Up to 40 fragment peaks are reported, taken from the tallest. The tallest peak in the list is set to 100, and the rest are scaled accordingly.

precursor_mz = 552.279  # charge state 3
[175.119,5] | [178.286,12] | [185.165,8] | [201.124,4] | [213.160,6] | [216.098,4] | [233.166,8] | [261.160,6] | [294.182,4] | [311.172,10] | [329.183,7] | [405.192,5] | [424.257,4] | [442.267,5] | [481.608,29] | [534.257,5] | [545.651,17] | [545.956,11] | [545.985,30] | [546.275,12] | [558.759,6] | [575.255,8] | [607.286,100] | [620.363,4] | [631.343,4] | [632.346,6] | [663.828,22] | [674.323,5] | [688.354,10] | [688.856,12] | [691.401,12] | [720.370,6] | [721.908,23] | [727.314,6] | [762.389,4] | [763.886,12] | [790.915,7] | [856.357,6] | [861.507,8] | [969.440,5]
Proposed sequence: GASLIPFLEHDDANR (0.99)
Modified residues: none | Chemical formula: C72H111N21O24 | Explained intensity: 50% | Bond coverage: 9 of 14 | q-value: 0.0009 | Neutral mass: 1653.815 Da | Cleavage: one end was not made by the enzyme
Fragment assignments: [(175.12, "y1"), (201.12, "int(SL)"), (216.10, "b3"), (233.17, "int(FL-CO)"), (261.16, "int(FL)"), (311.17, "b4-H2O"), (329.18, "b4"), (424.26, "b5-H2O"), (442.27, "b5"), (546.28, "precursor-H2O(3+)"), (558.76, "y9(2+)"), (607.29, "y10(2+)"), (663.83, "y11(2+)"), (720.37, "y12(2+)"), (727.31, "y6"), (763.89, "y13(2+)"), (856.36, "y7"), (969.44, "y8")]

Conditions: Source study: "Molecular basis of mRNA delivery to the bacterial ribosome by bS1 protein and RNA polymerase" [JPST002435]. The sample under study is from Escherichia coli. Sample conditions: fraction: peptide SEC fraction 10. The protease here was trypsin. Measured on Orbitrap Fusion Lumos (HCD).